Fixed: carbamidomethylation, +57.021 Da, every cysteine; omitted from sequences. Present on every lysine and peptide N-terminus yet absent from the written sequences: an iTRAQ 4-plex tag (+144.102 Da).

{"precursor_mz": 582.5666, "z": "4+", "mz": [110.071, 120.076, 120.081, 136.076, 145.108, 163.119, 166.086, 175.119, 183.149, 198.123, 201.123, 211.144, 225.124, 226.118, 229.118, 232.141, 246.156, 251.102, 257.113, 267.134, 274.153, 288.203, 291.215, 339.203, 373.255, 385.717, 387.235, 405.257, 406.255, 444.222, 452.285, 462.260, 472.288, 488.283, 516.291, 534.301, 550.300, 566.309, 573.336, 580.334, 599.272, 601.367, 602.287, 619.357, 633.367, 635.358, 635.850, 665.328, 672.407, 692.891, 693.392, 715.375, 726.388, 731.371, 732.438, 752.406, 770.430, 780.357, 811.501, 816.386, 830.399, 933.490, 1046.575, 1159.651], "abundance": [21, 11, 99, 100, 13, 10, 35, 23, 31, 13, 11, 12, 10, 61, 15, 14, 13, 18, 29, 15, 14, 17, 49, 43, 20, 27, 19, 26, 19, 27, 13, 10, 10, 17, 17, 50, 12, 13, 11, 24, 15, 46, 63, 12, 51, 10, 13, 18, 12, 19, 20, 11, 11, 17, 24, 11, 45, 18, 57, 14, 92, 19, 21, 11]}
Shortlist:
1) SPDTGLDLPQLLYHVENK	firm, 99%
Formula: C99[13C]6H167N25[15N]2O32
Monoisotopic mass: 2326.2412 Da
Precursor error: -1.7 ppm
Explained intensity: 60%
Backbone bonds with an ion: 14 of 17
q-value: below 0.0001
Source protein: Inositol polyphosphate 1-phosphatase (Inpp1, P49442)
Position in protein: 338-355
Observed mass: 2326.237 Da
Annotation:
110.071,H immonium
136.076,Y immonium
145.108,intact tag
183.149,int(LP-CO)
198.123,int(PQ-CO)
201.123,int(LD-CO)
211.144,int(LP)
226.118,int(PQ)
229.118,int(LD)
232.141,b1
291.215,y1
339.203,int(LPQ)
385.717,y5++
405.257,y2
444.222,b3
452.285,int(LPQL)
462.260,y10+++
516.291,y3-H2O
534.301,y3
580.334,y8++
602.287,b5
633.367,y4
635.358,y9-H2O++
635.850,y9-NH3++
692.891,y10++
693.392,y10++ isotope
715.375,b6
752.406,y5-H2O
770.430,y5
830.399,b7
933.490,y6
1046.575,y7
1159.651,y8

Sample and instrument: The specimen is from Mus musculus. Experimental condition: material: sperm; itraq mix: Cmtm4 knockout and wild type. Protein digestion was performed with trypsin. Which instrument? Q Exactive.